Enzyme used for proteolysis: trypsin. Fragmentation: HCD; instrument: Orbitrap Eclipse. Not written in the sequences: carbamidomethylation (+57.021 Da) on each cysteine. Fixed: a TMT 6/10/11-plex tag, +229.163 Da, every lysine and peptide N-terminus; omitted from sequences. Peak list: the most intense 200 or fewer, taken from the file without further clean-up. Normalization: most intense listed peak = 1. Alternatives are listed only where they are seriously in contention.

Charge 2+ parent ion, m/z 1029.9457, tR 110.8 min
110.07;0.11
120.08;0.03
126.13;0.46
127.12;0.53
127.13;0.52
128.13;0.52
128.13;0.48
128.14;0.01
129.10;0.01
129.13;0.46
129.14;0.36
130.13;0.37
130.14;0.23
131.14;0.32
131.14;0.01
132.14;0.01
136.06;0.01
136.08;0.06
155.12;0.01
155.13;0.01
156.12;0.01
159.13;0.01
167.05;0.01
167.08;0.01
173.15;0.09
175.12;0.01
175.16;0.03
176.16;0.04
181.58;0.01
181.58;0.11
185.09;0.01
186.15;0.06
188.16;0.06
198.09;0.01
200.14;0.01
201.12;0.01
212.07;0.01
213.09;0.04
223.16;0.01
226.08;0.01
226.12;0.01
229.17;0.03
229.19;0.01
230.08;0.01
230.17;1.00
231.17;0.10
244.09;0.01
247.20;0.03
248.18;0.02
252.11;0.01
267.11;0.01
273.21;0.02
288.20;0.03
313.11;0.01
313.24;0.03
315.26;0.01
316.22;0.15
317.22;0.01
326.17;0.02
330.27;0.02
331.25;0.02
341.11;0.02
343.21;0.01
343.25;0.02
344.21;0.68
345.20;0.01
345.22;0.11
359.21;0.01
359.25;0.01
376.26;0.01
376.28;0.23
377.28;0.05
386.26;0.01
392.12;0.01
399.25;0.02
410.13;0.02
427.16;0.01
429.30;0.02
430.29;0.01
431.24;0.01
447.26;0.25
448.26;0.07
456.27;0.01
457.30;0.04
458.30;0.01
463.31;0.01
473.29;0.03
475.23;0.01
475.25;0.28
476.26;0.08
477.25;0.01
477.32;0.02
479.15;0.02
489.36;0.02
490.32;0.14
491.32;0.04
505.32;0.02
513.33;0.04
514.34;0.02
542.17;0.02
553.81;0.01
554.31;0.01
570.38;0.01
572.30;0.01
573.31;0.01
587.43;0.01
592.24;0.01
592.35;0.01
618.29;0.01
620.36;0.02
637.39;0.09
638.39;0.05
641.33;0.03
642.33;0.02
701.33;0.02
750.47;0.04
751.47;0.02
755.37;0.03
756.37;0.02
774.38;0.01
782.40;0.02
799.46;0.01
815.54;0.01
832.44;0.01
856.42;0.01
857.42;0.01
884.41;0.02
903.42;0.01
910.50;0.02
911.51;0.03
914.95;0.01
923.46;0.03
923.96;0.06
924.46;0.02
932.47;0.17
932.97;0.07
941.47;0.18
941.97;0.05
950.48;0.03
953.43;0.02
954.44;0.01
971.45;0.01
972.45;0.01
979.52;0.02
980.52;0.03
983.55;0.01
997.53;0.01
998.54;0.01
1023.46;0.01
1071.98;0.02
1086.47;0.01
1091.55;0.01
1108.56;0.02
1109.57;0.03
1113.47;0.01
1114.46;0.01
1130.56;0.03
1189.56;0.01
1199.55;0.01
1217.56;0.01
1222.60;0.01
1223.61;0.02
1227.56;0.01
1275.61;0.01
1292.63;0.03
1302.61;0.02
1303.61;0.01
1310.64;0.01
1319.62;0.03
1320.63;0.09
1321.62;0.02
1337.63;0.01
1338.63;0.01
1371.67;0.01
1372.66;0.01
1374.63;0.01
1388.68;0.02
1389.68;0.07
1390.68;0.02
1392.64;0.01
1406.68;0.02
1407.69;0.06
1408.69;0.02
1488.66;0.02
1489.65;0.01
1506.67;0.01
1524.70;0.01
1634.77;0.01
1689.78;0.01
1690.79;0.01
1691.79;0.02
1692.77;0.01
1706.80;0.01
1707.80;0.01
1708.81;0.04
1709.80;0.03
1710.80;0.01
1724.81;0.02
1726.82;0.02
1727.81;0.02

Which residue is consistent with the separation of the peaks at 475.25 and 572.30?
They sit 97.05 apart, and that matches proline (P) (residue mass 97.05).

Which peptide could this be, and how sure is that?
#1 NMPS[+79.9663]NES[+79.9663]CLFNK (prob. 99%)

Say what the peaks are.
376.28 y(1), 490.32 y(2), 637.39 y(3), 750.47 y(4), 910.50 y(5), 344.21 b(1), 475.25 b(2), 572.30 b(3), 359.25 y(1)-NH3, 473.29 y(2)-NH3, 620.36 y(3)-NH3, 979.52 y(6)-H3PO4, 1108.56 y(7)-H3PO4, 1222.60 y(8)-H3PO4, 641.33 b(4)-H3PO4, 755.37 b(5)-H3PO4, 884.41 b(6)-H3PO4, 316.22 a(1), 447.26 a(2), 120.08 immonium F, 230.17 tag ion, 126.13 reporter ion, 127.12 reporter ion, 127.13 reporter ion, 128.13 reporter ion, 128.13 reporter ion, 128.14 reporter ion, 129.13 reporter ion, 129.14 reporter ion, 130.13 reporter ion, 130.14 reporter ion, 131.14 reporter ion, 131.14 reporter ion, 132.14 reporter ion 13C, 231.17 tag ion 13C, 317.22 a(1) 13C, 345.22 b(1) 13C, 377.28 y(1) 13C, 448.26 a(2) 13C, 476.26 b(2) 13C, 491.32 y(2) 13C, 638.39 y(3) 13C, 642.33 b(4)-H3PO4 13C, 751.47 y(4) 13C, 756.37 b(5)-H3PO4 13C

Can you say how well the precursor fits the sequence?
Expected m/z 1029.9452; deviation +0.5 ppm.